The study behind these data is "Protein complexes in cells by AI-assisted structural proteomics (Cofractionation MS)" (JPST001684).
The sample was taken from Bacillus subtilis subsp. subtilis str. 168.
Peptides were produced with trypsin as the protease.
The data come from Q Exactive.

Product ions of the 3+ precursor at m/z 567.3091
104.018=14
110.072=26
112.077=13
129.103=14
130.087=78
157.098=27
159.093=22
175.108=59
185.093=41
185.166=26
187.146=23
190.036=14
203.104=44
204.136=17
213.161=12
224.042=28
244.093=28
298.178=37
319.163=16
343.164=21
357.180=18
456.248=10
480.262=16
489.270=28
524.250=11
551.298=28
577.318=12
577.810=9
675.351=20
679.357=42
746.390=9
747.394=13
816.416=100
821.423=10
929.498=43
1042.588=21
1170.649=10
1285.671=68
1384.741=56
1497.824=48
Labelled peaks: y4 at 480.262, y5 +A at 551.298, y6 +Q at 679.357, y7 +H at 816.416, y8 +L at 929.498, y9 +L at 1042.588, y10 +Q at 1170.649, y11 +D at 1285.671, y12 +V at 1384.741, y13 +L at 1497.824, b2 +TT at 203.104, y8-H2O++ at 456.248, y10-NH3++ at 577.318, b2-H2O at 185.093, b3-H2O at 298.178, a2 at 175.108, int. LV-CO at 185.166, int. LV at 213.161, int. DQ at 244.093, int. VDQ at 343.164, int. DQL at 357.180, immonium H at 110.072
Top hit: TTLVDQLLHQAGTFR
Certainty: high
Elemental formula: C75H122N22O23 | Monoisotopic mass: 1698.9053 Da | Bond coverage: 10 of 14 | Protein's organism: Bacillus subtilis